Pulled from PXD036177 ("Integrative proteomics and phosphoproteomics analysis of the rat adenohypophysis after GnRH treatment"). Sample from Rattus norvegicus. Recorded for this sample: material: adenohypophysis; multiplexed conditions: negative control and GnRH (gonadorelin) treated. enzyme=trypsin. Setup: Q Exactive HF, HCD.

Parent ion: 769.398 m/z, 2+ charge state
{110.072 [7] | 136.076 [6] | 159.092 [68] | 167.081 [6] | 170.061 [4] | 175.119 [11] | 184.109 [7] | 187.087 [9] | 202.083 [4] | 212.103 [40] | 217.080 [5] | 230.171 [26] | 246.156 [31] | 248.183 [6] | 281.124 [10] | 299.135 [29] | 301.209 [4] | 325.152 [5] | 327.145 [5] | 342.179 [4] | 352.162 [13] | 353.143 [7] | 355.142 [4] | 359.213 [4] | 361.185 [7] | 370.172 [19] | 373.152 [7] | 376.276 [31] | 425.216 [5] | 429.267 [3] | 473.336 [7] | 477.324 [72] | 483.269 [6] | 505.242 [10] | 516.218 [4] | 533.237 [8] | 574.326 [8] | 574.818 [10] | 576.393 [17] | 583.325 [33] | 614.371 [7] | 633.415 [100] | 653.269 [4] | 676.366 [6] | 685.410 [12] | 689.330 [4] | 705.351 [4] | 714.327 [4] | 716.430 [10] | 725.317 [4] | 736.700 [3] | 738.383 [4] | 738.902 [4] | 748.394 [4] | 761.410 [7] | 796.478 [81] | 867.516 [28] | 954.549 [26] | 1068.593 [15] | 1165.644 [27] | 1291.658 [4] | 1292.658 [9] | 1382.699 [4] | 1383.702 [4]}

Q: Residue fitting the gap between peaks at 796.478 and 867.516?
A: Taking the difference yields 71.038, in agreement with alanine (A), residue mass 71.037.

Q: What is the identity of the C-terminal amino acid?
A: Residue: lysine (K).

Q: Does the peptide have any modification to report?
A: Yes, a TMT 6/10/11-plex tag on K12.

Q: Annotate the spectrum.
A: {"y1 +K[TMT6plex]": 376.28, "y2 +T": 477.32, "y3 +V": 576.39, "y4 +G": 633.42, "y5 +Y": 796.48, "y6 +A": 867.52, "y7 +S": 954.55, "y8 +N": 1068.59, "y9 +P": 1165.64, "y9++": 583.33, "y10++ +W": 676.37, "b3 +EGW": 373.15, "y9-H2O++": 574.33, "y9-NH3++": 574.82, "b3-H2O": 355.14, "b6-H2O": 653.27, "PN-CO internal": 184.11, "NS internal": 202.08, "PN internal": 212.10, "PNS-H2O internal": 281.12, "PNS internal": 299.14, "PNSA internal": 370.17, "PNSAY internal": 533.24, "imm(Y)": 136.08, "imm(W)": 159.09, "intact tag": 230.17}

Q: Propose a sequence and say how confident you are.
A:
  EGWPNSAYGVTK[TMT6plex] (99%)

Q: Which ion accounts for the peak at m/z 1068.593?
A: Identity of m/z 1068.593: y8 - the last 8 residues (NSAYGVTK), charge 1+.